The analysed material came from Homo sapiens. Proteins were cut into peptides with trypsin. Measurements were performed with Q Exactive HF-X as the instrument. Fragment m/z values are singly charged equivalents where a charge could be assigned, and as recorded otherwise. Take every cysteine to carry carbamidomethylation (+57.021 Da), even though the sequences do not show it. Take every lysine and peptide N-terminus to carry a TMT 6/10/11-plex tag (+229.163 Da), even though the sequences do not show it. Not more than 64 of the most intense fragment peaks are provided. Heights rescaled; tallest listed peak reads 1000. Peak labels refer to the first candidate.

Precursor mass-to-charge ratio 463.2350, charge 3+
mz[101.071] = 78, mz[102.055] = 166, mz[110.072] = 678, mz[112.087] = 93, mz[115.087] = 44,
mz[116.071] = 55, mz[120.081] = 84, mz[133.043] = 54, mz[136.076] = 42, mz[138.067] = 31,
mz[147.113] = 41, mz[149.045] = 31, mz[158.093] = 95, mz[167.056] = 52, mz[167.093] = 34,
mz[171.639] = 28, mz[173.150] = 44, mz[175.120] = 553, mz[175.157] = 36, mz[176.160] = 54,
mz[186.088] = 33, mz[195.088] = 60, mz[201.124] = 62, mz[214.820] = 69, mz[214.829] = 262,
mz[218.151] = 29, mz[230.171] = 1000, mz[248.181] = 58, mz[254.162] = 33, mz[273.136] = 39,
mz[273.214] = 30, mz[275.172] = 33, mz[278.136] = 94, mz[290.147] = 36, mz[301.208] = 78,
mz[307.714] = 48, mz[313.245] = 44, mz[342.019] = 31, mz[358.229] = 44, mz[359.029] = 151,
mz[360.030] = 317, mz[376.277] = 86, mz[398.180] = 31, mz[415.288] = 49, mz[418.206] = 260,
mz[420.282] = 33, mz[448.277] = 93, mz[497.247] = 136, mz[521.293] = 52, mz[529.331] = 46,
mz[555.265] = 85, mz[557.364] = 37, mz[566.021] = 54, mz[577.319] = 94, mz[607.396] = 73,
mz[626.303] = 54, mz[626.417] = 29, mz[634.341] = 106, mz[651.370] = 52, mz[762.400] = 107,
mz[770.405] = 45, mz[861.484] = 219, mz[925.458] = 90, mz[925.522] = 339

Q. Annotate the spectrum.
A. 175.120 is y1 +R, 290.147 is y2 +D, 418.206 is y4 +GA, 555.265 is y5 +H, 278.136 is y5++, 626.303 is y6 +A, 301.208 is b1 +A, 448.277 is b2 +F, 577.319 is b3 +E, 634.341 is b4 +G, 762.400 is b5 +Q, 158.093 is y1-NH3, 273.214 is a1, 420.282 is a2, 101.071 is Imm-Q, 102.055 is Imm-E, 110.072 is Imm-H, 112.087 is Imm-R-NH3, 120.081 is Imm-F, 230.171 is tag ion

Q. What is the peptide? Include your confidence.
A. AFEGQAHGADR - 0.99

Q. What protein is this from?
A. Solute carrier family 2, facilitated glucose transporter member 14 (SLC2A14, Q8TDB8), residues 488 to 498; the same sequence is also encoded elsewhere (other genes: 1).

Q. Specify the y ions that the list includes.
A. y1, y2, y4, y5 and y6.